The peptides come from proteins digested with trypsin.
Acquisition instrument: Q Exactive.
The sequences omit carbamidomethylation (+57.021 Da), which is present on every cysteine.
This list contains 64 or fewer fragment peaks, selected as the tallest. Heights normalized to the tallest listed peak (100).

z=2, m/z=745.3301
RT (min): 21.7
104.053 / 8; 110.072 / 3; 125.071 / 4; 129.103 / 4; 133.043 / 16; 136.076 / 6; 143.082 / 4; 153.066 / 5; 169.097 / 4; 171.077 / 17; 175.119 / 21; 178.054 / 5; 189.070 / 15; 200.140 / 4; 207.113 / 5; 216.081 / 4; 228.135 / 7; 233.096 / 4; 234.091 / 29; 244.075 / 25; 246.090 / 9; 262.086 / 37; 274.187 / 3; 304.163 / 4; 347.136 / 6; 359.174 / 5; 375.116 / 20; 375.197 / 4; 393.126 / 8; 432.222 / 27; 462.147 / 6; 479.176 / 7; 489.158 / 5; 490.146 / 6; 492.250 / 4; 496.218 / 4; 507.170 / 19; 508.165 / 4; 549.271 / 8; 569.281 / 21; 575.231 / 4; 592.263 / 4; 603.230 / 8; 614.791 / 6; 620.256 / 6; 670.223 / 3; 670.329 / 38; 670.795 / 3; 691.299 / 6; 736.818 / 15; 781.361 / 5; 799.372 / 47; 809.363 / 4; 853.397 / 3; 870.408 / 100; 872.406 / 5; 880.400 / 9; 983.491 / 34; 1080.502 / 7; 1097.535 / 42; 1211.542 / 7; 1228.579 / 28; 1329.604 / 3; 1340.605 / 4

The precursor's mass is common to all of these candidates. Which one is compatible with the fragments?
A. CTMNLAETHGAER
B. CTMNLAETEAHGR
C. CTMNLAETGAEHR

CTMNLAETHGAER, labeled A. The matched b and y ions number 19 for A, 17 for B and 17 for C.

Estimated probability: 99%
Labelled peaks: M immonium = 104.05; H immonium = 110.07; a(1) = 133.04; y(1) = 175.12; internal NL-CO = 200.14; internal NL = 228.14; internal TM = 233.10; a(2) = 234.09; b(2)-H2O = 244.08; internal MN = 246.09; b(2) = 262.09; y(2) = 304.16; internal MNL = 359.17; b(3)-H2O = 375.12; y(3) = 375.20; b(3) = 393.13; y(4) = 432.22; a(4) = 479.18; b(4)-H2O = 489.16; b(4)-NH3 = 490.15; y(9) 2+ = 492.25; b(4) = 507.17; y(10) 2+ = 549.27; y(5) = 569.28; a(5) = 592.26; b(5)-NH3 = 603.23; y(11) 2+ = 614.79; b(5) = 620.26; y(6) = 670.33; b(6) = 691.30; precursor-NH3 2+ = 736.82; y(7)-H2O = 781.36; y(7) = 799.37; y(8) = 870.41; y(9) = 983.49; y(10)-NH3 = 1080.50; y(10) = 1097.54; y(11)-NH3 = 1211.54; y(11) = 1228.58